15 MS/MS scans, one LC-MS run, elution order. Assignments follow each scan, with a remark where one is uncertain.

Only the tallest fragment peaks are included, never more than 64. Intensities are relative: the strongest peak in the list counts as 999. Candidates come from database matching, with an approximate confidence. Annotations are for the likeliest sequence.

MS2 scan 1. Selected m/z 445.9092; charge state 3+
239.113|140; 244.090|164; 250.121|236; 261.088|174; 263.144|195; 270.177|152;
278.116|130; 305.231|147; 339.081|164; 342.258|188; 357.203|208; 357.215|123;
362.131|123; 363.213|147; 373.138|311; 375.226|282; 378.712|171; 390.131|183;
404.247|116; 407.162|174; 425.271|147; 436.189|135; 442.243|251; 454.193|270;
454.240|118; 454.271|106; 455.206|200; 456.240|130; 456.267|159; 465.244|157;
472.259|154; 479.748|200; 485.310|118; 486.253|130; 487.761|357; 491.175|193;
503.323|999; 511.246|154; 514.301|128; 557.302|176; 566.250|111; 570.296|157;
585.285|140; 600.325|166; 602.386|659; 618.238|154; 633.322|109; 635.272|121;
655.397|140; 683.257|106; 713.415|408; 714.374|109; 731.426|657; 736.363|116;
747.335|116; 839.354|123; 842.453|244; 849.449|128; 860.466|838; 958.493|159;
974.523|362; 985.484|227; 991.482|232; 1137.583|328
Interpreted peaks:
y_3-18	357.215
NEE internal	373.138
y_3	375.226
y_4-18	485.310
EEVK internal	486.253
y_8^2	487.761
y_4	503.323
y_5	602.386
y_6-18	713.415
y_6	731.426
y_7-18	842.453
y_7	860.466
y_8	974.523
y_9	1137.583
Candidate: VVYNEEVKIDK
Reliability: 99%
Runners-up: n/a
Modified residues: none
Theoretical neutral mass: 1334.7082 Da
Neutral mass: 1334.706 Da
Specificity: one end was not made by the enzyme
Residues the ladder does not order: I9-K11

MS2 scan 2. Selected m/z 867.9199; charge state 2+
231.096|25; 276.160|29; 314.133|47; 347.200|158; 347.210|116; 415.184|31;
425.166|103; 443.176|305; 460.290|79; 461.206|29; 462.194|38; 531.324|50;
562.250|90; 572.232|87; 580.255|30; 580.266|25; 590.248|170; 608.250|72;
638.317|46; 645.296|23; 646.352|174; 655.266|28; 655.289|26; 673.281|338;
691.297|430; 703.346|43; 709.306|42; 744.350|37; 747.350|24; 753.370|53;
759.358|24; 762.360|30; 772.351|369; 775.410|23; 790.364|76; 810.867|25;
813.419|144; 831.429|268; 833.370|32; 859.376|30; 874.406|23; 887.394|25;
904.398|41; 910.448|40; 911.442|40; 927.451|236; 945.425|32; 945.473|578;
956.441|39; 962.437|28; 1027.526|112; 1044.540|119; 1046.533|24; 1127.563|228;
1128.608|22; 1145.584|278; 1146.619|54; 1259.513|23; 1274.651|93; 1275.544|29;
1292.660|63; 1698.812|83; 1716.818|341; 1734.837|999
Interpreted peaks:
b_2	231.096
b_3	314.133
y_3	347.200
a_4	415.184
b_4-18	425.166
b_4	443.176
y_4	460.290
y_5	531.324
a_5	562.250
b_5-18	572.232
b_5	590.248
y_12-17^2	638.317
y_6	646.352
b_6-18	673.281
b_6	691.297
y_14-17^2	744.350
a_7	762.360
b_7-18	772.351
b_7	790.364
y_8-18	813.419
y_8	831.429
b_8	904.398
y_9-18	927.451
y_9	945.473
y_10-17	1027.526
y_10	1044.540
y_11-18	1127.563
y_11	1145.584
y_12-18	1274.651
b_12	1275.544
y_12	1292.660
Candidate: ETT(-18.01)EFTVNGQDALATR
Reliability: 50%
Runners-up: ETTE(-18.01)FTVNGQDALATR [35%]
The fragments leave the site open.
Neutral mass: 1733.825 Da

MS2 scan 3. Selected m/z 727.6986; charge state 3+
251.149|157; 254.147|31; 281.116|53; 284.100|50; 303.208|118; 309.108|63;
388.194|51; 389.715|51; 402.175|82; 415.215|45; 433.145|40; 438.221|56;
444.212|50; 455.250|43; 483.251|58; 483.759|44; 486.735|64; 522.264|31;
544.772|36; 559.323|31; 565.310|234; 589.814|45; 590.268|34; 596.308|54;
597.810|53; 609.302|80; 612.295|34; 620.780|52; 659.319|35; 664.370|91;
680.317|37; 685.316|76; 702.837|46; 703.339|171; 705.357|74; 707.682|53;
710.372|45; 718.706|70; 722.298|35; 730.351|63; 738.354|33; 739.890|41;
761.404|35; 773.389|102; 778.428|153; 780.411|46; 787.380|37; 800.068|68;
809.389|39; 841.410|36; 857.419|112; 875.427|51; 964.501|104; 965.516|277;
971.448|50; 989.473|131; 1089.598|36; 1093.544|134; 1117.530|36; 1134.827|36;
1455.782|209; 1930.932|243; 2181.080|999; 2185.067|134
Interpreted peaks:
b_2	251.149
y_2	303.208
y_6^2	389.715
b_8^2	438.221
TNVQ(+0.98) internal	444.212
b_5-18	522.264
b_10^2	544.772
y_4	565.310
b_11^2	609.302
y_5	664.370
b_6	703.339
y_6-17	761.404
y_6	778.428
b_8-18	857.419
b_8	875.427
y_7	964.501
b_9-18	971.448
b_9	989.473
y_8	1093.544
y_16	1930.932
precursor	2181.080
Candidate: HLTSTYATNVQ(+0.98)WNVFDKR
Reliability: 95%
Runners-up: n/a
Modified residues: deamidation on Q11
Theoretical neutral mass: 2180.0651 Da
Neutral mass: 2180.074 Da
Residues the ladder does not order: H1-L2, T3-Y6, A7-T8, F15-D16, K17-R18

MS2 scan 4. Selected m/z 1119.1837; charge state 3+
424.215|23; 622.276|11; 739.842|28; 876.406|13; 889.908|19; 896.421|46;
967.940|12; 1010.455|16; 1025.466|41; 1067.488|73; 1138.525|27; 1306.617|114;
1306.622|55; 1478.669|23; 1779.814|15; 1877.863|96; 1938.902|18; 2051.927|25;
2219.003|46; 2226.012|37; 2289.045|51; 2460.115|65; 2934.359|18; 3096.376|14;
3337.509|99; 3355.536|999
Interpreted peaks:
y_4	424.215
y_15^2	739.842
b_14^2	889.908
y_8	896.421
b_16^2	967.940
b_8	1010.455
b_17^2	1025.466
y_10	1067.488
y_11	1138.525
y_13	1306.617
y_15	1478.669
b_15	1877.863
b_20	2289.045
b_22	2460.115
precursor	3355.536
Candidate: LN(+0.98)YVNQNYKDYSQFVGDPAAGNPNNFYGGK
Reliability: 20%
Runners-up: LNYVNQN(+0.98)YKDYSQFVGDPAAGNPNNFYGGK [20%]; LNYVN(+0.98)QNYKDYSQFVGDPAAGNPNNFYGGK [20%]; LNYVNQ(+0.98)NYKDYSQFVGDPAAGNPNNFYGGK [10%]
The fragments leave the site open.
Neutral mass: 3354.529 Da

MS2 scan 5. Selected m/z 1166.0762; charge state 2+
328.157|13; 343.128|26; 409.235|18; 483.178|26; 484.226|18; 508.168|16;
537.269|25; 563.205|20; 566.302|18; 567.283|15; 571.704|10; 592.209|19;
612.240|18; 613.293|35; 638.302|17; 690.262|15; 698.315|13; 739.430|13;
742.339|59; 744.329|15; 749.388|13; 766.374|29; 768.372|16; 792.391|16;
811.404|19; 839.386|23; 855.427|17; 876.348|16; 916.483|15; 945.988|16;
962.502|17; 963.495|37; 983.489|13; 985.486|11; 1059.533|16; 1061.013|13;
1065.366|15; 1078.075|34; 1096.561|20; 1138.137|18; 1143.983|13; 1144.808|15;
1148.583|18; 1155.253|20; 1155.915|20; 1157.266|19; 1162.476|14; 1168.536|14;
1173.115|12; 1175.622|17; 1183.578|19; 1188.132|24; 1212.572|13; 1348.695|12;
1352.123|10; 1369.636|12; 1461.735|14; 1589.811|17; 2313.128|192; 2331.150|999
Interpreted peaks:
b_3	328.157
b_5-17	483.178
y_4	537.269
b_6	613.293
y_5	638.302
b_7	742.339
y_6	766.374
b_8	855.427
y_16^2	916.483
y_8	962.502
b_9	983.489
y_19^2	1059.533
b_10	1096.561
y_12	1348.695
b_13	1369.636
y_14	1589.811
precursor	2331.150
Candidate: VNNN(+0.98)GIEIQLDGTPVQTENFK
Reliability: 80%
Runners-up: VNN(+0.98)NGIEIQLDGTPVQTENFK [10%]
The fragments leave the site open.
Neutral mass: 2330.138 Da

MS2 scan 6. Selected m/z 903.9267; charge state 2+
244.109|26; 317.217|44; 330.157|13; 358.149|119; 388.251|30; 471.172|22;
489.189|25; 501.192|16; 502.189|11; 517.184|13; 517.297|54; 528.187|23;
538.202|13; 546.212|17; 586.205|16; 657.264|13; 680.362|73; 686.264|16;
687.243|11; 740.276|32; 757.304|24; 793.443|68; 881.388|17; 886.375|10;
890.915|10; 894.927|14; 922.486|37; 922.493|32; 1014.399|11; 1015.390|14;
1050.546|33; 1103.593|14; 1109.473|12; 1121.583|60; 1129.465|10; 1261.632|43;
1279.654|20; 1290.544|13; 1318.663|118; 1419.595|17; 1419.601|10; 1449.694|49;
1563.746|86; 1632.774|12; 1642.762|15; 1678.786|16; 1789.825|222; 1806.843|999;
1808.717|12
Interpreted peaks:
b_2	244.109
y_3	317.217
a_3	330.157
b_3	358.149
y_4	388.251
b_4-18	471.172
b_4	489.189
y_5	517.297
b_5	546.212
b_6-17	586.205
y_6	680.362
b_7	686.264
b_8-17	740.276
b_8	757.304
y_7	793.443
precursor-18^2	894.927
y_8	922.486
b_10	1014.399
y_9	1050.546
b_11-18	1109.473
y_10	1121.583
y_12	1261.632
b_12	1290.544
y_13	1318.663
b_13	1419.601
y_14	1449.694
y_15	1563.746
precursor	1806.843
Candidate: GWNMGGT(-18.01)AQELYEAGIK
Reliability: 90%
Runners-up: n/a
Modified residues: dehydration on T7
Theoretical neutral mass: 1805.8407 Da
Neutral mass: 1805.839 Da
Residues the ladder does not order: G1-W2, G6-T7, G15-K17

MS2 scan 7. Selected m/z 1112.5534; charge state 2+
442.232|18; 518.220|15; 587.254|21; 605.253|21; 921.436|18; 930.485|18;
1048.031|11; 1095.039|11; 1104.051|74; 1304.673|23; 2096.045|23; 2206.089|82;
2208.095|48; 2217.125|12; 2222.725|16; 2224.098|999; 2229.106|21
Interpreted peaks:
y_4	442.232
b_5-18	518.220
b_6-18	605.253
y_8	930.485
y_20^2	1048.031
precursor-17^2	1104.051
y_12	1304.673
precursor	2224.098
Candidate: EGTFTSPTVTTATPFMIHTGK
Reliability: 60%
Runners-up: n/a
Neutral mass: 2223.092 Da

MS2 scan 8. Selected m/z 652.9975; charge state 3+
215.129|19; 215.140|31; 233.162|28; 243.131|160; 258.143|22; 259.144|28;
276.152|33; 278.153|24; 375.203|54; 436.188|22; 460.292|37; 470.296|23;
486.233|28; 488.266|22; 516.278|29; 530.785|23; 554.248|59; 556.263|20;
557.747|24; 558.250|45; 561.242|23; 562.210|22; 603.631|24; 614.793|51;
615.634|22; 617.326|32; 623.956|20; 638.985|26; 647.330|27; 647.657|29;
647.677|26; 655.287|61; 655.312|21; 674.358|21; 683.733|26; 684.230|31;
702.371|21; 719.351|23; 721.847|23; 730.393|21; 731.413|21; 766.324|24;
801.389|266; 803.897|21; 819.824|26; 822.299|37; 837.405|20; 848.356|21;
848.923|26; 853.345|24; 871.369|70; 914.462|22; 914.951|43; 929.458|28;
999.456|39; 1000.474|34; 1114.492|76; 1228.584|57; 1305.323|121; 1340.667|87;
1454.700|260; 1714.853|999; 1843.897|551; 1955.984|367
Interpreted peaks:
a_2	215.140
b_2	243.131
y_2-18	258.143
y_2	276.152
LFN internal	375.203
y_7^2	436.188
ILDK internal	470.296
y_4	554.248
y_9^2	557.747
b_5	617.326
precursor-17^3	647.330
y_5	655.287
b_12^2	702.371
y_12-17^2	719.351
y_6-18	766.324
y_13^2	801.389
y_14-18^2	848.923
y_7-18	853.345
y_7	871.369
y_8	999.456
y_9	1114.492
y_11	1340.667
y_12	1454.700
y_14	1714.853
y_15	1843.897
Candidate: IELFNILDKSETYDEK
Reliability: 99%
Runners-up: n/a
Modified residues: none
Theoretical neutral mass: 1955.9728 Da
Neutral mass: 1955.971 Da
Specificity: one end was not made by the enzyme
Residues the ladder does not order: S10-E11, Y13-D14, E15-K16

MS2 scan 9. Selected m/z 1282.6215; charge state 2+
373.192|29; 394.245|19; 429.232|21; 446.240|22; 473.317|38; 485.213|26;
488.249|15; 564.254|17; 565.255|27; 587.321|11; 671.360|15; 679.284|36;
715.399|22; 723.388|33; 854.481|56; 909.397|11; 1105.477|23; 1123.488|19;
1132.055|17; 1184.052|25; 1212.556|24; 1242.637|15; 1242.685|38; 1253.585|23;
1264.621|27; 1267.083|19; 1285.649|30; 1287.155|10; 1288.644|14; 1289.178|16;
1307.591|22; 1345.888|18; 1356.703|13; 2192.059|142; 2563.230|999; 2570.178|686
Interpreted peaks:
b_4	373.192
y_5	564.254
y_6	679.284
b_8-18	723.388
b_9	854.481
y_23^2	1132.055
b_13	1242.637
y_22	2192.059
Candidate: GMLAPGITLPGSFGQSAAQTN(+0.98)SGNMR
Reliability: 55%
Runners-up: n/a
Neutral mass: 2563.228 Da

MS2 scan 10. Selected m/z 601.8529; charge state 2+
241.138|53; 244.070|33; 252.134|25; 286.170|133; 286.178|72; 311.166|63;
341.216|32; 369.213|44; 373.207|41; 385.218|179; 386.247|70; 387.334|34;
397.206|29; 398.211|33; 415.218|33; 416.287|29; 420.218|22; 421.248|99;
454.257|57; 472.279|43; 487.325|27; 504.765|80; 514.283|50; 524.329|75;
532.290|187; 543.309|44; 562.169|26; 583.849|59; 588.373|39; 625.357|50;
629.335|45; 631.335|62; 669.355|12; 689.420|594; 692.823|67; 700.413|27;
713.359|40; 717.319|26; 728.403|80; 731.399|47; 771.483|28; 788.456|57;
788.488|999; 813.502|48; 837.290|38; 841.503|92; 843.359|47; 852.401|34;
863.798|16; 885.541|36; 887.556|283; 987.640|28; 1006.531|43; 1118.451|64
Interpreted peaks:
y_3-17	286.178
ALGV internal	341.216
VTTA internal	373.207
b_4-18	397.206
b_4	415.218
y_4	416.287
y_5	487.325
b_5	514.283
y_6	588.373
y_7	689.420
y_8	788.488
y_9	887.556
Candidate: ESVVVTTALGVK
Reliability: 99%
Runners-up: n/a
Modified residues: none
Theoretical neutral mass: 1201.6918 Da
Neutral mass: 1201.691 Da
Specificity: one end was not made by the enzyme
Residues the ladder does not order: E1-V3, L9-K12

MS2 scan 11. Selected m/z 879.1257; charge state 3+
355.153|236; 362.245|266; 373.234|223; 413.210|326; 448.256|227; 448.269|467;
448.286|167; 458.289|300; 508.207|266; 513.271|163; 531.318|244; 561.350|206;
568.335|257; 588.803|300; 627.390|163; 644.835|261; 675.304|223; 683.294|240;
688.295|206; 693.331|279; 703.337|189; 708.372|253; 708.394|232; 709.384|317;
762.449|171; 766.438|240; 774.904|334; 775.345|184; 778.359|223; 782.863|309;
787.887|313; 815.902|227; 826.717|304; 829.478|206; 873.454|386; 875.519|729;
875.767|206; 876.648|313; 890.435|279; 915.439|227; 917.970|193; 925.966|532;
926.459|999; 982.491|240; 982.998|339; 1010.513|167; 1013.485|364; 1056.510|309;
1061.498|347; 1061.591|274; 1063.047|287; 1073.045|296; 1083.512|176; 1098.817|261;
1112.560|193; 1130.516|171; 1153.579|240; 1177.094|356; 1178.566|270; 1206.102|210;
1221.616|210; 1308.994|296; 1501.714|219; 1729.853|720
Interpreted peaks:
y_4	448.269
y_5	561.350
y_12^2	708.372
y_7	762.449
y_8	875.519
y_16-18^2	926.459
y_9	1061.591
y_18^2	1073.045
Candidate: FKTIQFGYSFPQEWINSISLTK at M+1
Reliability: 60%
Runners-up: n/a
Neutral mass: 2634.355 Da (M+1 peak)

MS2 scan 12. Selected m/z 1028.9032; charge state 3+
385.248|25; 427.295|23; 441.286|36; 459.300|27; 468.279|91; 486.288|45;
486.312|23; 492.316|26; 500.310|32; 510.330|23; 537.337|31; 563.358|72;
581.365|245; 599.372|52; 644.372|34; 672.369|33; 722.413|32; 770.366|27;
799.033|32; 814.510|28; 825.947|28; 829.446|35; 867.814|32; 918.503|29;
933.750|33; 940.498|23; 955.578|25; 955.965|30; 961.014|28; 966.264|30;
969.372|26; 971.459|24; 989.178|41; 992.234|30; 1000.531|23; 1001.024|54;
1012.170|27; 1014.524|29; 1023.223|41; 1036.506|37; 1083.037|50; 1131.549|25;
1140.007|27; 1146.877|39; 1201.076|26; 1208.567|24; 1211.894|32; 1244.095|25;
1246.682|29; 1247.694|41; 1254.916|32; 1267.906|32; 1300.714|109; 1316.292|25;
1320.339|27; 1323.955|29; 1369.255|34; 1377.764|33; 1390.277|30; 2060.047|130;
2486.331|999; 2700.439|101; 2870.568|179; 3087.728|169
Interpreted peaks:
b_4	385.248
b_5-18	468.279
b_5	486.288
b_6-18	581.365
b_6	599.372
PLYLNA internal	672.369
y_19^2	1000.531
y_19^2 M+1	1001.024
precursor-17^3	1023.223
b_26^2	1377.764
y_23	2486.331
y_25	2700.439
y_27	2870.568
Candidate: TLVATLPLYLNALTGN(+0.98)GVHLVTVNDYLAK
Reliability: 35%
Runners-up: TLVATLPLYLN(+0.98)ALTGNGVHLVTVNDYLAK [10%]; TLVATLPLYLNALTGNGVHLVTVN(+0.98)DYLAK [10%]
The fragments leave the site open.
Neutral mass: 3083.688 Da

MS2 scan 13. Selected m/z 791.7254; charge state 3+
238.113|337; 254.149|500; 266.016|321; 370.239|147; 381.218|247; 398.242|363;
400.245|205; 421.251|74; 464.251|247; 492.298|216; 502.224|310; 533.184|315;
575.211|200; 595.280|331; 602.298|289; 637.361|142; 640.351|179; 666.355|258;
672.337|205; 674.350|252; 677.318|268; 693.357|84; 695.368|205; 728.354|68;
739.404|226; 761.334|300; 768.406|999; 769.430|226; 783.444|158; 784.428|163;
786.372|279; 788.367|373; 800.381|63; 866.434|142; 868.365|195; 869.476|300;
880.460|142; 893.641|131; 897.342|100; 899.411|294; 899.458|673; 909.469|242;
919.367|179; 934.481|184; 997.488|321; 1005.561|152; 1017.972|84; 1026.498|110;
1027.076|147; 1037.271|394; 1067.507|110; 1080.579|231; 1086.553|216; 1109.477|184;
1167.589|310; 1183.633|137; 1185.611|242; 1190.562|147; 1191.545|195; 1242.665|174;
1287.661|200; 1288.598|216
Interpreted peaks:
b_4-17	381.218
b_4	398.242
y_3	421.251
y_4	492.298
y_9^2	595.280
y_6	768.406
b_8	783.444
y_12-18^2	786.372
b_9-18	880.460
y_8	1026.498
b_10-17	1067.507
b_11	1183.633
y_10	1288.598
Candidate: NAVINGITDWVYEEEFAFVR at M+1
Reliability: 85%
Runners-up: n/a
Modified residues: none
Theoretical neutral mass: 2371.1485 Da
Neutral mass: 2372.154 Da (M+1 peak)
Residues the ladder does not order: N1-I4, N5-T8, D9-W10, E15-F16, F18-R20

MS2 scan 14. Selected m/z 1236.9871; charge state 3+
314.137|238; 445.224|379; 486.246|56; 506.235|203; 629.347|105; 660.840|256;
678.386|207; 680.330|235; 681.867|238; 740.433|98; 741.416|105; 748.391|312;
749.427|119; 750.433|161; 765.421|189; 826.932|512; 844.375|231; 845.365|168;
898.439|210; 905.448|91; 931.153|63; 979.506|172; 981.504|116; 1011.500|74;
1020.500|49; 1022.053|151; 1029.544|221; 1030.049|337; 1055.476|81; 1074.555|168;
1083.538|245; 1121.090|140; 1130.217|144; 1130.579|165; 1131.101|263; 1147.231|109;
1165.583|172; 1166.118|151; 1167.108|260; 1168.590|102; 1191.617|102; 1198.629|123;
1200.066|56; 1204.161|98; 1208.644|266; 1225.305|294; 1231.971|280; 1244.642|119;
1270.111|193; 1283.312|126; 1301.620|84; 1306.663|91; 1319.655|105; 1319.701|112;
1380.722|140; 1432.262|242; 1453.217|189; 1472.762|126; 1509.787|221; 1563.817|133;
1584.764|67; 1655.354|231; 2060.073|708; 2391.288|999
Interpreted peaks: -
Candidate: not identified
Neutral mass: 3707.939 Da

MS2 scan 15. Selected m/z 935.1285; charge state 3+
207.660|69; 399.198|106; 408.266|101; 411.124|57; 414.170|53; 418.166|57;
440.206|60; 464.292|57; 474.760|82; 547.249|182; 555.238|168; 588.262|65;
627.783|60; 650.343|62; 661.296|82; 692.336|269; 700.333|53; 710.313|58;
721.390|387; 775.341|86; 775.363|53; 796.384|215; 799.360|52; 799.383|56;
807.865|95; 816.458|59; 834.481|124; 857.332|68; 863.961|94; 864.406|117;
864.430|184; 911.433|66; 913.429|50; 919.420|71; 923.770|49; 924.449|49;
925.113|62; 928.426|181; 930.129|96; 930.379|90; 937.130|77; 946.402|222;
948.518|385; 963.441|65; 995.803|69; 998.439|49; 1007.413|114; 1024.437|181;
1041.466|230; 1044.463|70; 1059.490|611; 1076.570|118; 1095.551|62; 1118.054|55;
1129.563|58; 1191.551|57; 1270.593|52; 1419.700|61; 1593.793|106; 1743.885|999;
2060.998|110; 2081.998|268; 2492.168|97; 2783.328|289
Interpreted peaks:
NNGL internal	399.198
y_8^2	474.760
b_5	547.249
PNIDD internal	555.238
y_5	650.343
b_6	661.296
y_6	721.390
b_7	775.341
y_7-18	816.458
y_7	834.481
b_9	946.402
y_8	948.518
b_10-18	1041.466
b_10	1059.490
y_9	1076.570
b_12	1270.593
y_12	1419.700
y_15	1743.885
b_19	2081.998
b_23-17	2492.168
Candidate: MSTNINNNGLPNIDDLQNLANELFK at M+1
Reliability: 99%
Runners-up: n/a
Modified residues: none
Theoretical neutral mass: 2801.3654 Da
Neutral mass: 2802.364 Da (M+1 peak)
Residues the ladder does not order: M1-I5, N8-G9, P11-N12, D14-L16, N21-K25

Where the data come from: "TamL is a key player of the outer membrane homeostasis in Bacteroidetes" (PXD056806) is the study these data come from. The sample is from Flavobacterium johnsoniae. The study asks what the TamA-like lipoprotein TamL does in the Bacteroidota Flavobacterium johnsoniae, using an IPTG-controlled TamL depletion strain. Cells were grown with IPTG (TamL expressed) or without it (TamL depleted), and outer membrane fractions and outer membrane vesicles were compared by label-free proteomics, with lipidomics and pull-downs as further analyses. The digesting enzyme was trypsin. Instrument | timsTOF Pro.